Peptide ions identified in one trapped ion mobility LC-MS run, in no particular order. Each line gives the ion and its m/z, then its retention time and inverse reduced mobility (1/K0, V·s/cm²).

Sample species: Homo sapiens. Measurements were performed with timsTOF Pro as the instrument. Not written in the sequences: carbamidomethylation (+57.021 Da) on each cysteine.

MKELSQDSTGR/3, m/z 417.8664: 16.0 min, 1/K0 0.763
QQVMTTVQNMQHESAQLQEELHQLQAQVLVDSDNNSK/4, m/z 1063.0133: 92.7 min, 1/K0 1.212
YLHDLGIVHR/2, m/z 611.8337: 35.0 min, 1/K0 0.955
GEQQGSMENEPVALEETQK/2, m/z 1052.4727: 43.3 min, 1/K0 1.172
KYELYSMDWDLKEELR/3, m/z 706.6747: 68.8 min, 1/K0 0.973
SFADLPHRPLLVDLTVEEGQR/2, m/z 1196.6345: 71.5 min, 1/K0 1.294
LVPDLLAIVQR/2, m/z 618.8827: 86.9 min, 1/K0 0.951
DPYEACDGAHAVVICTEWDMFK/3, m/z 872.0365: 81.0 min, 1/K0 1.114
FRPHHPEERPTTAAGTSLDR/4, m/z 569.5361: 23.0 min, 1/K0 0.890
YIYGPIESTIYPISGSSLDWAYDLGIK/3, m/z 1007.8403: 106.1 min, 1/K0 1.209
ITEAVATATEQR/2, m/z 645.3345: 29.9 min, 1/K0 0.951
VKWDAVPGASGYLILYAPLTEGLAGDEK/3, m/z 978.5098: 99.8 min, 1/K0 1.061
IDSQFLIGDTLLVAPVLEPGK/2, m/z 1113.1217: 103.9 min, 1/K0 1.293
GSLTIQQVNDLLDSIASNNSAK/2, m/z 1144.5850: 95.1 min, 1/K0 1.274
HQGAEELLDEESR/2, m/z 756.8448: 35.1 min, 1/K0 1.007
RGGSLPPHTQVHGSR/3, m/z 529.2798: 10.7 min, 1/K0 0.867
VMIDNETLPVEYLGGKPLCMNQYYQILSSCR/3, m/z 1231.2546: 95.5 min, 1/K0 1.184
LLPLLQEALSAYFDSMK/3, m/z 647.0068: 112.6 min, 1/K0 0.902
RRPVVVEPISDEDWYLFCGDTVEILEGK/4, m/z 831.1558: 93.2 min, 1/K0 0.862
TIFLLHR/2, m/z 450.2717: 43.2 min, 1/K0 0.825
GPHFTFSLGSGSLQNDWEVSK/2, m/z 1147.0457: 73.6 min, 1/K0 1.262
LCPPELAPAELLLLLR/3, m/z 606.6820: 109.1 min, 1/K0 0.921
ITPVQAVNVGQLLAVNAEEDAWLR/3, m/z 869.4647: 104.2 min, 1/K0 1.089
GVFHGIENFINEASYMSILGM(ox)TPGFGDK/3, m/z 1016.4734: 103.0 min, 1/K0 1.078
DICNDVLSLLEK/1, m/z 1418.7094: 95.7 min, 1/K0 0.788
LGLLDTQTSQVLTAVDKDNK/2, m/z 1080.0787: 69.0 min, 1/K0 1.307
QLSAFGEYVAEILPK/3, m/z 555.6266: 94.7 min, 1/K0 0.855
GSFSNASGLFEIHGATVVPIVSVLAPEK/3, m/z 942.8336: 98.2 min, 1/K0 1.214
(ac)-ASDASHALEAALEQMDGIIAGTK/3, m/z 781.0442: 109.4 min, 1/K0 1.042
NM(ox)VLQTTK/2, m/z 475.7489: 16.5 min, 1/K0 0.820
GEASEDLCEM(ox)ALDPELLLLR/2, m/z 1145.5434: 95.5 min, 1/K0 1.264
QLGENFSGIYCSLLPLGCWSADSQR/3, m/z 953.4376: 101.7 min, 1/K0 1.018
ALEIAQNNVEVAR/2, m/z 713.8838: 45.0 min, 1/K0 1.019
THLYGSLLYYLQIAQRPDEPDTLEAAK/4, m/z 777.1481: 84.7 min, 1/K0 1.030
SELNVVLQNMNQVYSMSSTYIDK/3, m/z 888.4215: 100.6 min, 1/K0 0.999
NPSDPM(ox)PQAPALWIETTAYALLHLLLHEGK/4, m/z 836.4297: 114.4 min, 1/K0 1.045
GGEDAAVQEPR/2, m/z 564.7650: 21.6 min, 1/K0 0.891
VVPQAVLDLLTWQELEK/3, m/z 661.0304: 103.4 min, 1/K0 0.933
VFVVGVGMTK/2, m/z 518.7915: 53.0 min, 1/K0 0.871
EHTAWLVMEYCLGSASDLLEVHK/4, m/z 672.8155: 89.0 min, 1/K0 0.852
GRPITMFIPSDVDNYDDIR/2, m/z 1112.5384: 72.8 min, 1/K0 1.291
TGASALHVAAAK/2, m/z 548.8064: 20.9 min, 1/K0 0.910
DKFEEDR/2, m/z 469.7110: 5.1 min, 1/K0 0.817
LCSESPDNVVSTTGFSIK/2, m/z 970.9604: 61.9 min, 1/K0 1.157
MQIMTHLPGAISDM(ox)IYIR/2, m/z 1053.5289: 75.3 min, 1/K0 1.278
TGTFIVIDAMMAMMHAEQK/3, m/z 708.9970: 104.3 min, 1/K0 0.955
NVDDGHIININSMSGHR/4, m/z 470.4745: 42.2 min, 1/K0 0.810
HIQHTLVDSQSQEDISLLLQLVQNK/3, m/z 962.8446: 91.4 min, 1/K0 1.189
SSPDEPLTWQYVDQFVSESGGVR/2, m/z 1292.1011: 95.7 min, 1/K0 1.321